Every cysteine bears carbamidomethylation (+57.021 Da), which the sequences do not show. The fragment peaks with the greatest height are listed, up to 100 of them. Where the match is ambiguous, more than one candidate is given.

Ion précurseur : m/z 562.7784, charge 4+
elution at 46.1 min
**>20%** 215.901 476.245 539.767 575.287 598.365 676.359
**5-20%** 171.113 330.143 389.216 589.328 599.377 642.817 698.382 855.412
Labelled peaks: y4 = 389.216; y5 +S = 476.245; y6 +L = 589.328; y7 +S = 676.359; y12++ = 642.817; b6 = 698.382; b9++ +HEN = 539.767; b10++ +A = 575.287; LG internal = 171.113; SGGQ internal = 330.143
Best candidate: RLGLEEHENAYPYSLSGGQK
P(correct): 0.90
Modified residues: none; Elemental formula: C98H150N28O33; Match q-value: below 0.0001; From protein: Amino acid ABC transporter ATP-binding protein (IGS65_002405, A0AAX1K3Q5); Residues: 120-139; Species: Streptococcus mutans; Precursor neutral mass: 2247.084 Da; Residues whose order the peaks leave open: R1-E6, H7-E8, Y11-Y13, G17-K20

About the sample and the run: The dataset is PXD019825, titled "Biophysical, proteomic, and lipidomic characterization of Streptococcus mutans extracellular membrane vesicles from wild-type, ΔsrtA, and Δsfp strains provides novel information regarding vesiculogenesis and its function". The sample was taken from Streptococcus mutans serotype C. Conditions of this sample: material: cytoplasmic membrane; medium: Terleckyj defined medium; genotype: srtA deletion. The protease used was trypsin. Acquisition instrument: Q Exactive HF.